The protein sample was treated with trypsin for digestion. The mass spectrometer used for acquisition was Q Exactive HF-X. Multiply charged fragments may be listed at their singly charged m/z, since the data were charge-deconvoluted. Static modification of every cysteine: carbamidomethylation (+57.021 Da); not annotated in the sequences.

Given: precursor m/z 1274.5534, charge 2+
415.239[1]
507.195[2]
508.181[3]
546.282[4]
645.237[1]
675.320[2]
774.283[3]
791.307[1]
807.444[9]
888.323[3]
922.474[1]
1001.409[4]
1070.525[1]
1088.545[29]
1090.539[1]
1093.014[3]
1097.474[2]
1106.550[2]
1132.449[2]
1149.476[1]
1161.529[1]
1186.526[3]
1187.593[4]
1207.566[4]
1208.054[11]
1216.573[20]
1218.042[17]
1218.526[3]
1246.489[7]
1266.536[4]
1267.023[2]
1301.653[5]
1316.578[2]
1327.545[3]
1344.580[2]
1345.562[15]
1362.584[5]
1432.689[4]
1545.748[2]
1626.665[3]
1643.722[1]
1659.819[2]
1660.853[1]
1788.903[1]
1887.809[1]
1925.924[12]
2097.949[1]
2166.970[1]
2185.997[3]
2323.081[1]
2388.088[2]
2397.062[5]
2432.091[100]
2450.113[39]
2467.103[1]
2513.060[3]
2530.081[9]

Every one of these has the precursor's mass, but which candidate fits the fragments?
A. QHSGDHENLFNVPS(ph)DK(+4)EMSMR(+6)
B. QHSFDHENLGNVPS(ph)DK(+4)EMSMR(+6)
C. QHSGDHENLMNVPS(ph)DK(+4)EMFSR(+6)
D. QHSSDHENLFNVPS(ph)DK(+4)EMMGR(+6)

Candidate C.

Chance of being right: 99%
Identified fragments:
mz,ion
415.24,y3
507.20,b5-H2O
508.18,b5-NH3
546.28,y4
645.24,b6-NH3
675.32,y5
774.28,b7-NH3
791.31,b7
807.44,y6
888.32,b8-NH3
922.47,y7
1001.41,b9-NH3
1088.55,y9-H3PO4
1093.01,y19-H3PO4^2
1132.45,b10-NH3
1149.48,b10
1161.53,y20-H3PO4^2
1186.53,y9
1246.49,b11-NH3
1301.65,y11-H3PO4
1344.58,b12-H2O
1345.56,b12-NH3
1362.58,b12
1432.69,y12-H3PO4
1659.82,y14-H3PO4
1925.92,y16-H3PO4
2097.95,y18-H3PO4